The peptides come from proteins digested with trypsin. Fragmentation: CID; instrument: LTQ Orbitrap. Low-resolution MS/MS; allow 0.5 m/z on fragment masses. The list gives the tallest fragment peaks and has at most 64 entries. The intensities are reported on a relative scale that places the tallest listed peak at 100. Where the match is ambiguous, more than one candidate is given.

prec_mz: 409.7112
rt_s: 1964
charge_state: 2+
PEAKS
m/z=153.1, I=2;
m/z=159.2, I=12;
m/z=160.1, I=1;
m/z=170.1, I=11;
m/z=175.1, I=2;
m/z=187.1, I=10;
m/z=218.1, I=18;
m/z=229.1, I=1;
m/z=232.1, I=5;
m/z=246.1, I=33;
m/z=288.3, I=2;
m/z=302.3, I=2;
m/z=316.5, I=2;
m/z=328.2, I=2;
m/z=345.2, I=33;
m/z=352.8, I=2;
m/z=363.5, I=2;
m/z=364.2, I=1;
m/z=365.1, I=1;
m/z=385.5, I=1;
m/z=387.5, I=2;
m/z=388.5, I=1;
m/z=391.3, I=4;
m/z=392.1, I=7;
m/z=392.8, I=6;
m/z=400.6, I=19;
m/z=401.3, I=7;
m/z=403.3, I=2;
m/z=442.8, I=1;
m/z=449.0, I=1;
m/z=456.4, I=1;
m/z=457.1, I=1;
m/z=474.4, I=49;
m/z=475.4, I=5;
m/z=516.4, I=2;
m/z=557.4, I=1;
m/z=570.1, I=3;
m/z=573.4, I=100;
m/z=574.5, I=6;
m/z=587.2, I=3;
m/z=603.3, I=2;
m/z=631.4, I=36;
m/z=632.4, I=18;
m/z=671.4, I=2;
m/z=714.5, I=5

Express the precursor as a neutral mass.
The neutral mass is 817.408 Da, from (m/z − 1.00728) × 2.

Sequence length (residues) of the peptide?
7 residues long.

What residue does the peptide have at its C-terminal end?
R (arginine).

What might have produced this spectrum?
NMVELGR [probable]

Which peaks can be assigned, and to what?
175.1 [y1] | 218.1 [a2] | 232.1 [y2] | 246.1 [b2] | 345.2 [y3 or b3] | 352.8 [y6 2+] | 400.6 [prec-H2O 2+] | 474.4 [y4] | 475.4 [y4 iso1] | 570.1 [b5-NH3] | 573.4 [y5] | 574.5 [y5 iso1] | 587.2 [b5]

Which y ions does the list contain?
y1, y2, y4, y5 and y6.

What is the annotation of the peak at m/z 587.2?
The identity of the m/z 587.2 peak is b5: the first 5 residues (NMVEL), charge 1+.

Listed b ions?
b2 and b5.

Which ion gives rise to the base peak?
m/z 573.4 is labelled y5, which refers to the last 5 residues (VELGR), charge 1+.